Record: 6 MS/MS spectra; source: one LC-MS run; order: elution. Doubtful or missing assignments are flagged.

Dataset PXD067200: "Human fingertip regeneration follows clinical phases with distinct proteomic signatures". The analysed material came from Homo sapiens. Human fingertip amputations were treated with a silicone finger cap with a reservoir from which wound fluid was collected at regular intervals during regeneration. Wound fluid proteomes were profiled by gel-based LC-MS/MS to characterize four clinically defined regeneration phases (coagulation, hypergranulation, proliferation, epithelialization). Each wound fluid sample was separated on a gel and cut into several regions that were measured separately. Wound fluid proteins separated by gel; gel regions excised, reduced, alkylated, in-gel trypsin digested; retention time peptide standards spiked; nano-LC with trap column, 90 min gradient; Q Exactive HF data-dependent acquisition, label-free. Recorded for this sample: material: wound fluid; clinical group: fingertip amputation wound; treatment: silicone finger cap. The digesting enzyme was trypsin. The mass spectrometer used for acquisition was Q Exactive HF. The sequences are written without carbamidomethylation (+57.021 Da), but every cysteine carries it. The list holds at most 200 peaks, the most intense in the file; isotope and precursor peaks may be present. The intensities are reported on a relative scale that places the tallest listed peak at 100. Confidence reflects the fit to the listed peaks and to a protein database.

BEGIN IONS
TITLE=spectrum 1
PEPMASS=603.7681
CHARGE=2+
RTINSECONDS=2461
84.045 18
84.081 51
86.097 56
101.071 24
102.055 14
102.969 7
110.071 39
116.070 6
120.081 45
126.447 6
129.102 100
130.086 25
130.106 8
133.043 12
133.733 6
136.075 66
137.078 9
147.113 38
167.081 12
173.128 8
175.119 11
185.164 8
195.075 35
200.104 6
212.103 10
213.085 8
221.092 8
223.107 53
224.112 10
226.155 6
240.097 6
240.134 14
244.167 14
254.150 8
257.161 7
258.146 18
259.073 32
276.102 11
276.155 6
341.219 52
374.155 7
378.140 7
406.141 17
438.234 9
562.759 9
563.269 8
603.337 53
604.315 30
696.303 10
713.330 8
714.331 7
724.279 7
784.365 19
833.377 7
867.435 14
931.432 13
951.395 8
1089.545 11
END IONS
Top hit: QM[+15.9949]FAQM[+15.9949]YQK (0.95)
Precursor error: +0.6 ppm
Source protein: Annexin A7 (ANXA7, P20073)
Peak assignments: Imm-Q-NH3 = 84.045, Imm-K-NH3 = 84.081, a1 = 101.071, Imm-F = 120.081, y1-H2O = 129.102, y1-NH3 = 130.086, y1-H2O 13C = 130.106, Imm-Y = 136.075, Imm-Y 13C = 137.078, y1 = 147.113, b2-CH4SO = 212.103, y2-H2O = 257.161, y2-NH3 = 258.146, b2-NH3 = 259.073, b2 = 276.102, b3-NH3 = 406.141, y3 = 438.234, y5-NH3 = 696.303, y5 = 713.330, y5 13C = 714.331, y6 = 784.365, y7-CH4SO = 867.435, y7 = 931.432

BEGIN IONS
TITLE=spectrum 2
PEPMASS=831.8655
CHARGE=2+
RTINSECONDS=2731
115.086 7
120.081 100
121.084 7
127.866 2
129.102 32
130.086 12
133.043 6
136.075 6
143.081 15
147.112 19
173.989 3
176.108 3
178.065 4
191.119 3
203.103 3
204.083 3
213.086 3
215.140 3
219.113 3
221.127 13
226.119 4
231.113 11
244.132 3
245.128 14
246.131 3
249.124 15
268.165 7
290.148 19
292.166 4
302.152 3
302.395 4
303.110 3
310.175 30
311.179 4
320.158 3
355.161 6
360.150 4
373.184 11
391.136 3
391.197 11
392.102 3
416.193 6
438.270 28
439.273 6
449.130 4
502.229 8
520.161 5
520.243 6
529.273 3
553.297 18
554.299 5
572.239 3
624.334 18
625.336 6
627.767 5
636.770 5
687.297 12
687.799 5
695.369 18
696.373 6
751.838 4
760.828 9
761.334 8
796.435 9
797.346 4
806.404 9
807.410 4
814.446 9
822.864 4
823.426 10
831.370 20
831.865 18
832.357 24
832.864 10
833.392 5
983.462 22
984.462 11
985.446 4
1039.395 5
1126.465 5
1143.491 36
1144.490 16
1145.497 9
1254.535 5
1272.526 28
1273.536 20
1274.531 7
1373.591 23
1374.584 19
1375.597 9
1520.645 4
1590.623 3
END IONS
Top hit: none found

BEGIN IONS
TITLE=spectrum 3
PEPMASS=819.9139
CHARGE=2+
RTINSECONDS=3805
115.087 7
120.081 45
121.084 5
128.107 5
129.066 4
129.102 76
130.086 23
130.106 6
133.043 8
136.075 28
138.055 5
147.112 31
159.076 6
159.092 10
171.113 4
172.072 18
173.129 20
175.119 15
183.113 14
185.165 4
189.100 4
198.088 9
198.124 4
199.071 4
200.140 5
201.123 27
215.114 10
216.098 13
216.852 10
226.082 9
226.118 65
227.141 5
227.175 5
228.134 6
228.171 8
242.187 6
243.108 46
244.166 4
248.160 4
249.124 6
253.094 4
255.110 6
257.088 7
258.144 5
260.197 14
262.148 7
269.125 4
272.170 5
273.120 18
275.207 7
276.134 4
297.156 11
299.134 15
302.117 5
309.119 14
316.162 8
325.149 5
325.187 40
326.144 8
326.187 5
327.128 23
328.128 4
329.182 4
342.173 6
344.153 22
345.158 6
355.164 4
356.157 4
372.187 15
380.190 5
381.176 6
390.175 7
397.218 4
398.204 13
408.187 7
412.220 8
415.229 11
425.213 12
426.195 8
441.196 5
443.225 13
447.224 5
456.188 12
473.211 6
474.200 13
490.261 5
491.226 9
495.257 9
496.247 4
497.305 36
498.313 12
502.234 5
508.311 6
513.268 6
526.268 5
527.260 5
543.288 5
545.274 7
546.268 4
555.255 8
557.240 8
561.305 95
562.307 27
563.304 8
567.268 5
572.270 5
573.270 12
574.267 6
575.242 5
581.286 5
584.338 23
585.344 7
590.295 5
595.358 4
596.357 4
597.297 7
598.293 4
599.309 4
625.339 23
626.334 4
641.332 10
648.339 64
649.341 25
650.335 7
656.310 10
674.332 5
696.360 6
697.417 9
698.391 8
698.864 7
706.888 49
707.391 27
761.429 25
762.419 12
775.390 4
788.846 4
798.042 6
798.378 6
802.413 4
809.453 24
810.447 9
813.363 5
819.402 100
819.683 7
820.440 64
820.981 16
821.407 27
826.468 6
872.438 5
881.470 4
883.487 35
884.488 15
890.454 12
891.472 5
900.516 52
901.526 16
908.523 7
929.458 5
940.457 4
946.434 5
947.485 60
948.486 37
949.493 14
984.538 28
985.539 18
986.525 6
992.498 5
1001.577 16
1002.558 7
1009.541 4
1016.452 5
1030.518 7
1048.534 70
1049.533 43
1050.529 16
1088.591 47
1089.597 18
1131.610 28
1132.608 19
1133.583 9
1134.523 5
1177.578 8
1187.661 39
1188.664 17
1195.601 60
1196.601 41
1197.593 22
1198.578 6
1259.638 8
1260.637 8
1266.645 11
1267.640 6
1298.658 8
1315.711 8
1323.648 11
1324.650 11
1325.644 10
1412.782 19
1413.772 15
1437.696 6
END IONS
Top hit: unassigned
Part of the spectrum fits: VTNGAFTGEISPGM[+15.9949]IK (2+, m/z 819.42): y1 = 147.112, b2 = 201.123, y2 = 260.197, b4 = 372.187, b5 = 443.225, y5 = 561.305, b6 = 590.295, y6 = 648.339, y9 = 947.485, y10 = 1048.534, y11 = 1195.601, y12 = 1266.645, y14 = 1437.696

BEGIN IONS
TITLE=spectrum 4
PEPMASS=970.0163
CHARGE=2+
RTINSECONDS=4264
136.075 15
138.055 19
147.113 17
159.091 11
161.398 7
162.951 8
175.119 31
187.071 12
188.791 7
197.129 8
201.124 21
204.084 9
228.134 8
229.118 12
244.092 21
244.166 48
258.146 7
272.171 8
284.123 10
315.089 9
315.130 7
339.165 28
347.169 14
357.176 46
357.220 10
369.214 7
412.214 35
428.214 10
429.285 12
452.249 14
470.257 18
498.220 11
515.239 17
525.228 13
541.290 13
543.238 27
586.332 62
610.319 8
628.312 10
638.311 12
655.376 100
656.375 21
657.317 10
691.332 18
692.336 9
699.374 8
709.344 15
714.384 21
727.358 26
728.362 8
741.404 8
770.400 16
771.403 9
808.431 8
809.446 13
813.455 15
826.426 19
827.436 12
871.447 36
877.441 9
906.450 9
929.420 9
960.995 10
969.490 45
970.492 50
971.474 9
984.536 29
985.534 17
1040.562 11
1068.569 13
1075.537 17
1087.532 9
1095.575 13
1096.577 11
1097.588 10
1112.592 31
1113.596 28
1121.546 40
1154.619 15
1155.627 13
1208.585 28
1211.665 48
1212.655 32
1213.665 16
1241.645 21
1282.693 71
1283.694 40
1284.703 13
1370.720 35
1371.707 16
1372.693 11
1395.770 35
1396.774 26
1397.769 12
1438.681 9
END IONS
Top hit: unidentified

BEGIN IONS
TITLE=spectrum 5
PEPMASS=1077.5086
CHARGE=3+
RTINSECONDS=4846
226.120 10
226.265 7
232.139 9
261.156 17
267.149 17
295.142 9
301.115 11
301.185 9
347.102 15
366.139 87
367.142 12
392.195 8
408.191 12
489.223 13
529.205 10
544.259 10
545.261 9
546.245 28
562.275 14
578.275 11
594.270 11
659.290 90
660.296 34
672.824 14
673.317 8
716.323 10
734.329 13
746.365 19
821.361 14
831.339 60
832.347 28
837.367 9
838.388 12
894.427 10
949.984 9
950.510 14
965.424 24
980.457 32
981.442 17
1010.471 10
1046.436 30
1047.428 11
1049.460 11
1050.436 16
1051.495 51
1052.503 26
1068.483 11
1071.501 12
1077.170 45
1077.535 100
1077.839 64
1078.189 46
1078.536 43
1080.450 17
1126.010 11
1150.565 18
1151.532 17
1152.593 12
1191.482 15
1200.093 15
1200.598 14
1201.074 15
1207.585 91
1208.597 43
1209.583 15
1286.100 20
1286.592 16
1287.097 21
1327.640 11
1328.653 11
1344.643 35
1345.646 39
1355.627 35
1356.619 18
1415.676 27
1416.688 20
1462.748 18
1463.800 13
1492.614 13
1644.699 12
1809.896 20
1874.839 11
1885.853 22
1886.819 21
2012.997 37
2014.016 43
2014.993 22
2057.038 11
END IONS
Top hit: unidentified

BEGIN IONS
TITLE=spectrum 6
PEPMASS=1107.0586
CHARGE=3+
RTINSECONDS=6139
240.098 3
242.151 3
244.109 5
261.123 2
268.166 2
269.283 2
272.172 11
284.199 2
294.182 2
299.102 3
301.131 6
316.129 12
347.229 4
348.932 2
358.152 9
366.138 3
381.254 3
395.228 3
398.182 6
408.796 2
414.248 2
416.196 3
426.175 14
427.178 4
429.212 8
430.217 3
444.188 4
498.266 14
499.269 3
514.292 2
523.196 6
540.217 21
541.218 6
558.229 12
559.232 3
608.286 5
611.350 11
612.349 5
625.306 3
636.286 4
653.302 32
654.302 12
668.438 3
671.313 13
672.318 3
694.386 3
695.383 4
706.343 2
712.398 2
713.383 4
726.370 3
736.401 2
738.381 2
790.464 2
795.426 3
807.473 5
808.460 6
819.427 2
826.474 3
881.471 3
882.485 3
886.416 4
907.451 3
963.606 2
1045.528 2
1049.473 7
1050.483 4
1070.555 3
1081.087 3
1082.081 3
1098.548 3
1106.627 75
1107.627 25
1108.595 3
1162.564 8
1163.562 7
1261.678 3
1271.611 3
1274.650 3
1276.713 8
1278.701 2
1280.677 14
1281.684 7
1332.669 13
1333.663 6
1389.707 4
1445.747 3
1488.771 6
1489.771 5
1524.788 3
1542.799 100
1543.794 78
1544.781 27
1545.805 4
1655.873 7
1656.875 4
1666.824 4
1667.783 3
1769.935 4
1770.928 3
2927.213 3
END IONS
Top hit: no confident match